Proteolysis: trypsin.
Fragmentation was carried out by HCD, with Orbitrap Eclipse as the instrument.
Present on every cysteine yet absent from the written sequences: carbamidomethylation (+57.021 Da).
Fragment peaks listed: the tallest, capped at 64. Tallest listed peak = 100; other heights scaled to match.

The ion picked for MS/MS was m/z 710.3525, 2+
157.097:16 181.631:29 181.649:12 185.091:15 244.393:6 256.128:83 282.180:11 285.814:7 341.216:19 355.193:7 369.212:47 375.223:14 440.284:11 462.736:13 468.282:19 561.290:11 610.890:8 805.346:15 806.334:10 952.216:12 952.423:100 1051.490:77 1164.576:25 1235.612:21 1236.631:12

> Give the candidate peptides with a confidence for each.
SPALVFEDADLDK
Confidence in the match: 99%

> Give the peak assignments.
mz,ion
157.097,a2
185.091,b2
256.128,b3
282.180,PAL internal
341.216,a4
369.212,b4
375.223,y3
440.284,a5
468.282,b5
561.290,y5
952.423,y8
1051.490,y9
1164.576,y10
1235.612,y11

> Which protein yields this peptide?
Aldehyde dehydrogenase [NAD(P)+] 1 (ALD2, P47771), residues 273 to 285; number of other genes with the same peptide: 1.

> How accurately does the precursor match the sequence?
We calculate m/z 710.3537, so the error is -1.7 ppm.

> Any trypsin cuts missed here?
The peptide contains none.

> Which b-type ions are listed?
b2, b3, b4 and b5.